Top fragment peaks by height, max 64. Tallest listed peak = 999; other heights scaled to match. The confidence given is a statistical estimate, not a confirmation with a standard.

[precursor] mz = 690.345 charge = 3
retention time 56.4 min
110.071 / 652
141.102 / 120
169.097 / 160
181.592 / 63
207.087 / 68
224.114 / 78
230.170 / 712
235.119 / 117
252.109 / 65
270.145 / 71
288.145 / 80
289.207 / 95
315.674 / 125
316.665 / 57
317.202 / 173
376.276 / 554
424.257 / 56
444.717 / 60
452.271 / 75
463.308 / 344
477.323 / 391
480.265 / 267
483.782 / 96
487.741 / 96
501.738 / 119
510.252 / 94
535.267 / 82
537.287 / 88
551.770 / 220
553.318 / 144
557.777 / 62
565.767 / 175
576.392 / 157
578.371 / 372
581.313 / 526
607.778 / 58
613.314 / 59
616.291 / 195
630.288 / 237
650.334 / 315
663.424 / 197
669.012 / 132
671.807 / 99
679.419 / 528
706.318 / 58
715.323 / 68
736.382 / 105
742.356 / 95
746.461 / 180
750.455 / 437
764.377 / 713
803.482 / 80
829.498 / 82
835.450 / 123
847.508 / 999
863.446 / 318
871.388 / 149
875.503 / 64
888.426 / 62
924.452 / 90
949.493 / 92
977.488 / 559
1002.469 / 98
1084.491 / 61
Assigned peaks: 376.276 (y(1)), 463.308 (y(2)), 576.392 (y(3)), 663.424 (y(4)), 315.674 (b(3)^2), 888.426 (b(5)), 444.717 (b(5)^2), 1002.469 (b(6)), 501.738 (b(6)^2), 565.767 (b(7)^2), 630.288 (b(8)^2), 746.461 (y(5)-CH4SO), 875.503 (y(6)-CH4SO), 613.314 (b(3)-NH3), 742.356 (b(4)-NH3), 669.012 (prec-CH4SO^3), 230.170 (cleaved tag)
Possible sequences:
  (tmt)-ERDEENQEM(ox)SLSK(tmt) (confidence 0.99)
Molecular formula: C78[13C]8H143N21[15N]2O33S
Calculated monoisotopic mass: 2068.0148 Da
Intensity explained: 26%
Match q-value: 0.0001
Order not shown by the fragments: E1-D3

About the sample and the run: Derived from Sus scrofa domesticus. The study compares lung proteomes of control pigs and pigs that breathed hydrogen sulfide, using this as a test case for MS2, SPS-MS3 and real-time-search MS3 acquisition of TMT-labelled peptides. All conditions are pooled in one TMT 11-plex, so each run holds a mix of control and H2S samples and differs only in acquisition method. Conditions of this sample: material: lung tissue; tmt mix: control and hydrogen sulfide inhalation lung samples; fraction: fraction 4. Enzyme: trypsin. Acquisition details: instrument Orbitrap Fusion Lumos, fragmentation HCD.